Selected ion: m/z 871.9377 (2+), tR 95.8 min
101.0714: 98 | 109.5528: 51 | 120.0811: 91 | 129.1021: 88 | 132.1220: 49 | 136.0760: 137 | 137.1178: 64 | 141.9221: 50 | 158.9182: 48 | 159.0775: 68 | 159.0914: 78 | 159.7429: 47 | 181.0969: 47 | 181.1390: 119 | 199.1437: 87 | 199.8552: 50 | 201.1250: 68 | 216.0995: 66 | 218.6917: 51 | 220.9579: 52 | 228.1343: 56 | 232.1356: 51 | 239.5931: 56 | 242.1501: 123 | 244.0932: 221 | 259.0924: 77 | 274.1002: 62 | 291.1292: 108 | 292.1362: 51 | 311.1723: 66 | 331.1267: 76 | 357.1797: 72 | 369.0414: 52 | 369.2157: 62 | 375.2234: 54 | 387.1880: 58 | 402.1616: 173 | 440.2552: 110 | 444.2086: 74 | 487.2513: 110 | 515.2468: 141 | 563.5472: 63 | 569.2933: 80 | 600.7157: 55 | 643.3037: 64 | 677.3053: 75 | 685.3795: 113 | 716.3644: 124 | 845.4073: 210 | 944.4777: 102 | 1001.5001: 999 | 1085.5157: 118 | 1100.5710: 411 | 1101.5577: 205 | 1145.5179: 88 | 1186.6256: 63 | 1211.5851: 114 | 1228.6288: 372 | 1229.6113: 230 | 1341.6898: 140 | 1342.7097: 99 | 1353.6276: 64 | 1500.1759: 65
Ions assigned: {"y1 +R(+6)": 181.1390, "y3 +ST": 369.2157, "y4 +A": 440.2552, "y5 +E": 569.2933, "y6 +F": 716.3644, "y7 +E": 845.4073, "y8 +V": 944.4777, "y9 +G": 1001.5001, "y10 +V": 1100.5710, "y11 +Q": 1228.6288, "y12 +L": 1341.6898, "b2 +AS": 159.0775, "b3 +D": 274.1002, "b4 +Q": 402.1616, "b5 +L": 515.2468, "b6 +Q": 643.3037, "y11-NH3": 1211.5851, "a5": 487.2513, "int. DQ-CO": 216.0995, "int. QV": 228.1343, "int. QL": 242.1501, "int. DQ": 244.0932, "int. SDQ": 331.1267, "int. SDQL": 444.2086, "Q immonium": 101.0714, "F immonium": 120.0811}
Candidate: ASDQLQVGVEFEASTR(+6)
Conf.: very strong, 99%
Alternatives: none in contention
Modified residues: a heavy SILAC label on R16; Molecular formula: C67[13C]6H117N21O28; Precursor mass error: +1.7 ppm; Matched intensity: 60%; Backbone bonds with an ion: 13 of 15; Protein's organism: Homo sapiens; Order not fixed by the main ion series: A1-S2, S14-T15

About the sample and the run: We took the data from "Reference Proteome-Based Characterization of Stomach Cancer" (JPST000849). Sample organism: Homo sapiens. Sample details: strain: MKN-74; material: cells; health: stomach cancer; fraction: fraction 7. Enzymatic digestion was performed using trypsin. The instrument in this experiment was Q Exactive; ions were fragmented by HCD.